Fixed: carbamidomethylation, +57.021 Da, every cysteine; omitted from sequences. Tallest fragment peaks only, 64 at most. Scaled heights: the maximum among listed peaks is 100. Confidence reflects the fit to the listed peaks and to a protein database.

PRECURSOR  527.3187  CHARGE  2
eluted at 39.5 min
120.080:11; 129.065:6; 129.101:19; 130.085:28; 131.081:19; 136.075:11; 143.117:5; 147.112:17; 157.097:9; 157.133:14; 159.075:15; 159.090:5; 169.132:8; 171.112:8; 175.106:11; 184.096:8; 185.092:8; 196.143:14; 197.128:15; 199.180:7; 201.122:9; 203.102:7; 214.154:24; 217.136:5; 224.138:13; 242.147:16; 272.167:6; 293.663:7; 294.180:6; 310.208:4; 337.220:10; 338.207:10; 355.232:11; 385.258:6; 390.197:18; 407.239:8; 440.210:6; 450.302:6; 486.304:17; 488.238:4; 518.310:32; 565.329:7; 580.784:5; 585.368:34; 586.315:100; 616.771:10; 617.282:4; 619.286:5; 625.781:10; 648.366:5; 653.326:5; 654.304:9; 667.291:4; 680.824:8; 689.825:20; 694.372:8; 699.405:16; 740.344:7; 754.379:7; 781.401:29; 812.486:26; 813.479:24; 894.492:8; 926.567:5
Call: QLLIPVGGEK (near certain)
Modifications: none; Formula: C48H84N12O14; Theoretical neutral mass: 1052.6230 Da; Precursor error: -0.1 ppm; Source protein: Serine/threonine-protein kinase mrck-1 (mrck-1, O01583); Location: 1212-1221; Precursor neutral mass: 1052.623 Da
Peak annotations:
- 129.101: y1-H2O+
- 130.085: y1-NH3+
- 147.112: y1+
- 157.097: int VG
- 169.132: int PV-CO
- 197.128: int PV
- 214.154: a2+
- 224.138: b2-H2O+
- 242.147: b2+
- 293.663: y6++
- 337.220: b3-H2O+
- 338.207: b3-NH3+
- 355.232: b3+
- 390.197: y4+
- 440.210: int PVGGE
- 450.302: b4-H2O+
- 518.310: p-H2O++
- 586.315: y6+
- 699.405: y7+
- 812.486: y8+

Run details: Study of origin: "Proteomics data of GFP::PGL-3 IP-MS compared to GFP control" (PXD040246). The sample was taken from Caenorhabditis elegans. Cleaved with trypsin. Instrument: Orbitrap Exploris 480; fragmentation: HCD.